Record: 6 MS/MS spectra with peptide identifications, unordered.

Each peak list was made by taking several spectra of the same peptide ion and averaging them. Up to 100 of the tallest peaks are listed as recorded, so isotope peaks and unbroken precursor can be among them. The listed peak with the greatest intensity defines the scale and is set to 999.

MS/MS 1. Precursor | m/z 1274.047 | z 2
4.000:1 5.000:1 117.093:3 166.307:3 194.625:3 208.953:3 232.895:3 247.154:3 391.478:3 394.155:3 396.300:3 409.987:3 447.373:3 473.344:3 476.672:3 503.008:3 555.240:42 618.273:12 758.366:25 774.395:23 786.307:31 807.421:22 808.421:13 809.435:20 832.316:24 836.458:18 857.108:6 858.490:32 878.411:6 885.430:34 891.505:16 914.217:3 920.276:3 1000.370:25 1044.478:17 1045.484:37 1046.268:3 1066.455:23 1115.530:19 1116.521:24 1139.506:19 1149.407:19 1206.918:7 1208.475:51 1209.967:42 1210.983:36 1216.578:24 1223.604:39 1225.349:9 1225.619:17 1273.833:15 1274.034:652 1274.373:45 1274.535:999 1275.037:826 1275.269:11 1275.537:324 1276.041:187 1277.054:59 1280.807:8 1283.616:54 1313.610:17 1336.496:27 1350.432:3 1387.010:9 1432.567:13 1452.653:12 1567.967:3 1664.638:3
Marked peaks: 1044.478 [y9], 1115.530 [y10 +A], 1283.616 [y12 +AP], 1066.455 [y20++], 1209.967 [y23++ +SAE], 832.316 [b9], 1149.407 [b12 +DMA], 1432.567 [b15 +DAP], 1452.653 [y14-NH3], 1274.034 [parent++], 1116.521 [y10 isotope], 1274.535 [parent++ isotope], 1275.037 [parent++ 2nd isotope], 1275.537 [parent++ 3rd isotope]
Candidate: GASAETEDADMADAPAPAPMEEDKK - 0.90

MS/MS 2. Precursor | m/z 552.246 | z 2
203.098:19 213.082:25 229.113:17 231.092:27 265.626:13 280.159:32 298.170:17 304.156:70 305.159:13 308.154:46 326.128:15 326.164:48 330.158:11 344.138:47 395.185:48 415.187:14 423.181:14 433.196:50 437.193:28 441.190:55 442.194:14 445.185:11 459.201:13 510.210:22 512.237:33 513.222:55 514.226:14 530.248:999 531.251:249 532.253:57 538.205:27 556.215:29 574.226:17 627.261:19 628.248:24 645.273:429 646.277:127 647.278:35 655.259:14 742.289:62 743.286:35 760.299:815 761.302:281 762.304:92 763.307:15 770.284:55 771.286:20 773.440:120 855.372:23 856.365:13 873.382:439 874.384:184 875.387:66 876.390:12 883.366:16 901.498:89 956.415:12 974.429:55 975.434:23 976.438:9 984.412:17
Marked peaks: 304.156 [y2 +ER], 433.196 [y3 +E], 530.248 [y4 +P], 265.626 [y4++], 645.273 [y5 +D], 760.299 [y6 +D], 873.382 [y7 +L], 437.193 [y7++], 974.429 [y8 +T], 231.092 [b2 +ET], 459.201 [b4 +LD], 574.226 [b5 +D], 415.187 [y3-H2O], 512.237 [y4-H2O], 513.222 [y4-NH3], 627.261 [y5-H2O], 628.248 [y5-NH3], 742.289 [y6-H2O], 855.372 [y7-H2O], 956.415 [y8-H2O], 213.082 [b2-H2O], 326.164 [b3-H2O], 441.190 [b4-H2O], 556.215 [b5-H2O], 203.098 [a2], 229.113 [int. LD], 330.158 [int. TLD], 344.138 [int. LDD], 445.185 [int. TLDD], 305.159 [y2 isotope], 442.194 [b4-H2O isotope], 514.226 [y4-NH3 isotope], 531.251 [y4 isotope], 532.253 [y4 2nd isotope], 646.277 [y5 isotope], 647.278 [y5 2nd isotope], 743.286 [y6-H2O isotope], 761.302 [y6 isotope], 762.304 [y6 2nd isotope], 763.307 [y6 3rd isotope], 856.365 [y7-H2O isotope], 874.384 [y7 isotope], 875.387 [y7 2nd isotope], 876.390 [y7 3rd isotope], 975.434 [y8 isotope], 976.438 [y8 2nd isotope]
Candidate: ETLDDPEER - 0.99

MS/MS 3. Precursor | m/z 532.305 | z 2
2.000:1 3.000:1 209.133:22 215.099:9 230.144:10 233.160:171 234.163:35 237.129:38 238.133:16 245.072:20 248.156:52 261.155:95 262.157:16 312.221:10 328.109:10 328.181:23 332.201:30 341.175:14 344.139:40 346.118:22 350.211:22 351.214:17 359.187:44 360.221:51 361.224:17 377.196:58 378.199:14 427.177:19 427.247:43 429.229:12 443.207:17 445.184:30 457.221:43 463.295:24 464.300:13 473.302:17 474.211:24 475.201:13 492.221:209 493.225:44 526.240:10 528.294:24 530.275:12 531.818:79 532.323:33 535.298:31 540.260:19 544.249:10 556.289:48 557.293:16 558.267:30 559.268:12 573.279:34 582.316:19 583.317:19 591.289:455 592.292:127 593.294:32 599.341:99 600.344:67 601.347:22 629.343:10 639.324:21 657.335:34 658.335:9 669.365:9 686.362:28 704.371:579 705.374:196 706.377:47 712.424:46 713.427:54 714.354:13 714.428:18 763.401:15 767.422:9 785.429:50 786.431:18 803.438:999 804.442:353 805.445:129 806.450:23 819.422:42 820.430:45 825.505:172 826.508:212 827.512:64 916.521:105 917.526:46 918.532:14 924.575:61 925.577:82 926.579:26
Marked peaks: 248.156 [y2 +TK], 377.196 [y3 +E], 492.221 [y4 +D], 591.289 [y5 +V], 704.371 [y6 +I], 803.438 [y7 +V], 916.521 [y8 +I], 261.155 [b2 +FI], 360.221 [b3 +V], 473.302 [b4 +I], 230.144 [y2-H2O], 359.187 [y3-H2O], 474.211 [y4-H2O], 475.201 [y4-NH3], 573.279 [y5-H2O], 686.362 [y6-H2O], 785.429 [y7-H2O], 233.160 [a2], 215.099 [int. VD], 245.072 [int. DE], 312.221 [int. VIV], 328.109 [int. DET-H2O], 328.181 [int. IVD], 344.139 [int. VDE], 346.118 [int. DET], 427.247 [int. VIVD], 445.184 [int. VDET], 457.221 [int. IVDE], 234.163 [a2 isotope], 262.157 [b2 isotope], 361.224 [b3 isotope], 378.199 [y3 isotope], 493.225 [y4 isotope], 592.292 [y5 isotope], 593.294 [y5 2nd isotope], 705.374 [y6 isotope], 706.377 [y6 2nd isotope], 786.431 [y7-H2O isotope], 804.442 [y7 isotope], 805.445 [y7 2nd isotope], 806.450 [y7 3rd isotope], 917.526 [y8 isotope], 918.532 [y8 2nd isotope]
Candidate: FIVIVDETK - 0.99

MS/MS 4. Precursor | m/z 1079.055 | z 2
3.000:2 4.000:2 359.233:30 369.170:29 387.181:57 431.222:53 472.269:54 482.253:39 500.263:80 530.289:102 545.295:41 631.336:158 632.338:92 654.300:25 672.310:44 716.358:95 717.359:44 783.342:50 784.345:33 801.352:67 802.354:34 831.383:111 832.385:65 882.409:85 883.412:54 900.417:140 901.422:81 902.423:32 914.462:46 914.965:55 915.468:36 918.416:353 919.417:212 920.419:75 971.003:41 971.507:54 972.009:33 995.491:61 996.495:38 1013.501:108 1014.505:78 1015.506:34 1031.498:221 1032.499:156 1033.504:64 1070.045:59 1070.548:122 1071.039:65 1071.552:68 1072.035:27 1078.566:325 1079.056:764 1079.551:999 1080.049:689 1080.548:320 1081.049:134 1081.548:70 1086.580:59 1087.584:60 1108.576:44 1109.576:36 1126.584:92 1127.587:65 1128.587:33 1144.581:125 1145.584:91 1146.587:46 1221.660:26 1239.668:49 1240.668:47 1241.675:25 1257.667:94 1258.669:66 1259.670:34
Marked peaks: 359.233 [y3 +LAR], 545.295 [y5 +GE], 716.358 [y7 +GN], 831.383 [y8 +D], 918.416 [y9 +S], 1031.498 [y10 +L], 1144.581 [y11 +L], 1257.667 [y12 +L], 914.462 [y18++], 971.003 [y19++ +L], 387.181 [b4], 500.263 [b5 +I], 672.310 [b7 +GD], 801.352 [b8 +E], 900.417 [b9 +V], 1013.501 [b10 +L], 1126.584 [b11 +L], 1239.668 [b12 +L], 369.170 [b4-H2O], 482.253 [b5-H2O], 654.300 [b7-H2O], 783.342 [b8-H2O], 882.409 [b9-H2O], 995.491 [b10-H2O], 1108.576 [b11-H2O], 1221.660 [b12-H2O], 472.269 [a5], 1070.045 [parent-H2O++], 717.359 [y7 isotope], 784.345 [b8-H2O isotope], 802.354 [b8 isotope], 832.385 [y8 isotope], 883.412 [b9-H2O isotope], 901.422 [b9 isotope], 902.423 [b9 2nd isotope], 914.965 [y18++ isotope], 915.468 [y18++ 2nd isotope], 919.417 [y9 isotope], 920.419 [y9 2nd isotope], 971.507 [y19++ isotope], 972.009 [y19++ 2nd isotope], 996.495 [b10-H2O isotope], 1014.505 [b10 isotope], 1015.506 [b10 2nd isotope], 1032.499 [y10 isotope], 1033.504 [y10 2nd isotope], 1070.548 [parent-H2O++ isotope], 1071.039 [parent-H2O++ 2nd isotope], 1071.552 [parent-H2O++ 3rd isotope], 1109.576 [b11-H2O isotope], 1127.587 [b11 isotope], 1128.587 [b11 2nd isotope], 1145.584 [y11 isotope], 1146.587 [y11 2nd isotope], 1240.668 [b12 isotope], 1241.675 [b12 2nd isotope], 1258.669 [y12 isotope], 1259.670 [y12 2nd isotope]
Candidate: ESLGIGDEVLLLSDGNGELAR - 0.99

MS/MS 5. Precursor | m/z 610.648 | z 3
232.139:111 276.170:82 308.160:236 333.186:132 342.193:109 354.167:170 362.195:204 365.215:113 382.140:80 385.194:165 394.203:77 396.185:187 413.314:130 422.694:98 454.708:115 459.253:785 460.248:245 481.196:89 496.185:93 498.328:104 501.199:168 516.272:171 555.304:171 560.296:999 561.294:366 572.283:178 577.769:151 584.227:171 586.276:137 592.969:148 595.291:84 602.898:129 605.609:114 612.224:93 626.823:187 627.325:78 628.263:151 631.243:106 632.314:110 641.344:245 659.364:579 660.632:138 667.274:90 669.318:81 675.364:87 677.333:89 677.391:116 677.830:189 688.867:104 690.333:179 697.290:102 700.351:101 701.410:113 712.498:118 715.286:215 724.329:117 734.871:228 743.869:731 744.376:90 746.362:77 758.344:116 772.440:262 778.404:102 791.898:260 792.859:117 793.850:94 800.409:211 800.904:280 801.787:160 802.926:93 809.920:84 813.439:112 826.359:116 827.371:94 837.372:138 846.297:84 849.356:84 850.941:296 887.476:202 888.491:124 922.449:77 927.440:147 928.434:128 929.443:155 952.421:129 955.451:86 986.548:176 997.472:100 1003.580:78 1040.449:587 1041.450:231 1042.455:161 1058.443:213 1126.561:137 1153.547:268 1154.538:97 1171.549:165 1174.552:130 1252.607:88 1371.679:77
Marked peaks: 362.195 [y3 +SQK], 459.253 [y4 +P], 560.296 [y5 +T], 659.364 [y6 +V], 772.440 [y7 +I], 887.476 [y8 +D], 986.548 [y9 +V], 1252.607 [y11 +HE], 626.823 [y11++], 700.351 [y12++ +F], 743.869 [y13++ +S], 800.409 [y14++ +I], 850.941 [y15++ +T], 422.694 [b7++], 1058.443 [b9 +VD], 1171.549 [b10 +I], 586.276 [b10++], 1371.679 [b12 +VT], 734.871 [b13++ +P], 778.404 [b14++ +S], 641.344 [y6-H2O], 791.898 [y14-NH3++], 826.359 [b7-H2O], 1040.449 [b9-H2O], 1153.547 [b10-H2O], 677.333 [b12-H2O++], 481.196 [int. HEVD], 501.199 [int. SFHE], 460.248 [y4 isotope], 561.294 [y5 isotope], 627.325 [y11++ isotope], 744.376 [y13++ isotope], 800.904 [y14++ isotope], 827.371 [b7-H2O isotope], 888.491 [y8 isotope], 1041.450 [b9-H2O isotope], 1042.455 [b9-H2O 2nd isotope], 1154.538 [b10-H2O isotope]
Candidate: ETISFHEVDIVTPSQK - 0.99

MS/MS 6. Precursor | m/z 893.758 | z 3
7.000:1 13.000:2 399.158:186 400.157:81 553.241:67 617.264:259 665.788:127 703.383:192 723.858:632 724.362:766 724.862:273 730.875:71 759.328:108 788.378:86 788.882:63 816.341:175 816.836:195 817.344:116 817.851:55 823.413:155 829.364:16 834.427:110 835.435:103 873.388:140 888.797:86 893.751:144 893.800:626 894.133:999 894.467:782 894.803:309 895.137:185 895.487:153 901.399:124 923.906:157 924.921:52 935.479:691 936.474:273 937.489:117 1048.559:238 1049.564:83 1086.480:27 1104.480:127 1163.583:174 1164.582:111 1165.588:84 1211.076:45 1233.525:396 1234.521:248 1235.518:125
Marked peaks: 703.383 [y7], 834.427 [y8 +M], 935.479 [y9 +T], 1048.559 [y10 +I], 1163.583 [y11 +D], 723.858 [y13++ +PW], 788.378 [y14++ +E], 829.364 [b8], 1104.480 [b11 +AGF], 1233.525 [b12 +E], 617.264 [b12++], 665.788 [b13++ +P], 816.341 [b15++ +WD], 1086.480 [b11-H2O], 893.751 [parent+++], 399.158 [int. PWD], 400.157 [int. PWD isotope], 724.362 [y13++ isotope], 724.862 [y13++ 2nd isotope], 788.882 [y14++ isotope], 816.836 [b15++ isotope], 817.344 [b15++ 2nd isotope], 817.851 [b15++ 3rd isotope], 835.435 [y8 isotope], 936.474 [y9 isotope], 937.489 [y9 2nd isotope], 1049.564 [y10 isotope], 1164.582 [y11 isotope], 1165.588 [y11 2nd isotope], 1234.521 [b12 isotope], 1235.518 [b12 2nd isotope]
Candidate: EMAAAFHAAGFEPWDITMSDLLAGK - 0.90

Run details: Sampled organism(s): Zea mays. Fragmentation type: CID.